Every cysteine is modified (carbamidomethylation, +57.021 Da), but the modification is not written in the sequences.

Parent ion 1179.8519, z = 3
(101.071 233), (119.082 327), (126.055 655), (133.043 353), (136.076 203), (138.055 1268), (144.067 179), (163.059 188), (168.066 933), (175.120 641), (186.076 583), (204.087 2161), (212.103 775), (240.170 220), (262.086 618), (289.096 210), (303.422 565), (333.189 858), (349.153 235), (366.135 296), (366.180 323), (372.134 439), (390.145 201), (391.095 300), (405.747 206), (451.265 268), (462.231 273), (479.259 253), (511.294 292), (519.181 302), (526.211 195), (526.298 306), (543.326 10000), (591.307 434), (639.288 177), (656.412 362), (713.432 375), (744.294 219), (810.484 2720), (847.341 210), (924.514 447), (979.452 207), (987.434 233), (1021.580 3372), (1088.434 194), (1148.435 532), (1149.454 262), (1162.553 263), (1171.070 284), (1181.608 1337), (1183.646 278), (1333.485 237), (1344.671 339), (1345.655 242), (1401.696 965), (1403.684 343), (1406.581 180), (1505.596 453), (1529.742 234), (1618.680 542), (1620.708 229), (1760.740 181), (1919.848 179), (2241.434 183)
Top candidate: TCQEN(+0.98)GRWDGQTAICDDGAGYCPNPGIPIGTR, high
Calculated monoisotopic mass: 3536.5144 Da | Precursor mass error: +5.5 ppm | Matched intensity: 73% | Cleavages seen: 19 of 31 | Order not shown by the fragments: T1-C2, N5-R7, W8-D9, G10-A13, C15-D17, G18-A19, P28-I29, G30-T31
Explained peaks: 543.33: y5, 1021.58: y10, 810.48: y8, 1181.61: y11, 1401.70: y13, 333.19: y3, 212.10: int PN, 175.12: y1, 262.09: b2, 1618.68: b14, 1148.44: b9, 1505.60: b13, 924.51: y9, 372.13: b3-H2O, 591.31: y11²⁺, 713.43: y7, 656.41: y6, 133.04: imm. C(cam), 1344.67: y12, 366.18: int PNPG, 526.30: y5-NH3, 519.18: b4, 391.10: int CDD, 511.29: y10²⁺, 479.26: int PNPGI, 349.15: int GAGY, 1529.74: y15, 101.07: imm. Q, 744.29: b13-H2O²⁺, 289.10: int CQ, 847.34: b7, 405.75: y8²⁺, 136.08: imm. Y, 390.15: b3, 1088.43: b20-H2O²⁺, 1760.74: b15-H2O, 1919.85: y18

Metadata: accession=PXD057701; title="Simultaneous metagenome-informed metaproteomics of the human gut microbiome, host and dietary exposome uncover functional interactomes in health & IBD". Species listed for the study: Homo sapiens and Mus musculus. The peptides result from digestion with trypsin. Fragmentation by HCD.